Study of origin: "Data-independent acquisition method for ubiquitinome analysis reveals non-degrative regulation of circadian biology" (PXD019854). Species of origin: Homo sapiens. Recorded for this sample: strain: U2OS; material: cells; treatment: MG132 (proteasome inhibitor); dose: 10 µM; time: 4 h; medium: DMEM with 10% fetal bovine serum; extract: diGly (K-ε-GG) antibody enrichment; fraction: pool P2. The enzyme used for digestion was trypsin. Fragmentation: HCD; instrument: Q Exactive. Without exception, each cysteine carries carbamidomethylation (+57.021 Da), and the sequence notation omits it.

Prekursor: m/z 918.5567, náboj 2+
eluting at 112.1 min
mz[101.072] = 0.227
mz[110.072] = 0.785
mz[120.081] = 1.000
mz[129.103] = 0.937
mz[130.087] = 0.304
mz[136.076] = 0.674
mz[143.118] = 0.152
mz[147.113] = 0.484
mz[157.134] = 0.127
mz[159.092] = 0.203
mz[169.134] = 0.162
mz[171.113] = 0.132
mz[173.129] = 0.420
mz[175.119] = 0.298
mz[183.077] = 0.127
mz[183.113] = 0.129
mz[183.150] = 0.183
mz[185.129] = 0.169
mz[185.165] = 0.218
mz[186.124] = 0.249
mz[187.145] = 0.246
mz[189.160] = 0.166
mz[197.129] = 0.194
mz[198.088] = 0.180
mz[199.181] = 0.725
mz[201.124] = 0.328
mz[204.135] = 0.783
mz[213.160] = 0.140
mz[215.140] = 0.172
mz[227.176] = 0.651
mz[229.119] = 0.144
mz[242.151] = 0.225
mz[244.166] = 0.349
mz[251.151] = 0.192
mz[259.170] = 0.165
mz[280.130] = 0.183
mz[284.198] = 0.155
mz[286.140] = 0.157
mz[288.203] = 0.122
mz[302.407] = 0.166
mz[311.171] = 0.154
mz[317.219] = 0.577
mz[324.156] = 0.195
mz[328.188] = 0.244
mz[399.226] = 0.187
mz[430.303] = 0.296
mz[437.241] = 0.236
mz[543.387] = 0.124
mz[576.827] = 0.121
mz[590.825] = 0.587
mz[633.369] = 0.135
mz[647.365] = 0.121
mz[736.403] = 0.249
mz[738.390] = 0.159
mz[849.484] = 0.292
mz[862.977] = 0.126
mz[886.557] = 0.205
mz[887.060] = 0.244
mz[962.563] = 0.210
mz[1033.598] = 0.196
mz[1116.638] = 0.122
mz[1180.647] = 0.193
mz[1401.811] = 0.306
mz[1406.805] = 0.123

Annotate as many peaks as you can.
147.113 (y1+ +K) | 204.135 (y2+ +G) | 317.219 (y3+ +L) | 430.303 (y4+ +L) | 543.387 (y5+ +L) | 227.176 (b2+ +IL) | 284.198 (b3+ +G) | 399.226 (b4+ +D) | 736.403 (b7+ +LSH) | 849.484 (b8+ +L) | 962.563 (b9+ +L) | 1033.598 (b10+ +A) | 1180.647 (b11+ +M[Oxidation]) | 590.825 (b11++) | 647.365 (b12++ +I) | 1406.805 (b13+ +L) | 129.103 (y1-H2O+) | 130.087 (y1-NH3+) | 186.124 (y2-H2O+) | 1116.638 (b11-CH4SO+) | 199.181 (a2+) | 886.557 (precursor-CH4SO++) | 286.140 (int(LGD)) | 110.072 (immonium H) | 887.060 (precursor-CH4SO++ 13C)

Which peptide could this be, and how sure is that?
ILGDLSHLLAM[Oxidation]ILLLGK
ID confidence: 99%

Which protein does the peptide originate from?
ER lumen protein-retaining receptor 3 (KDELR3, O43731), residues 6 to 22.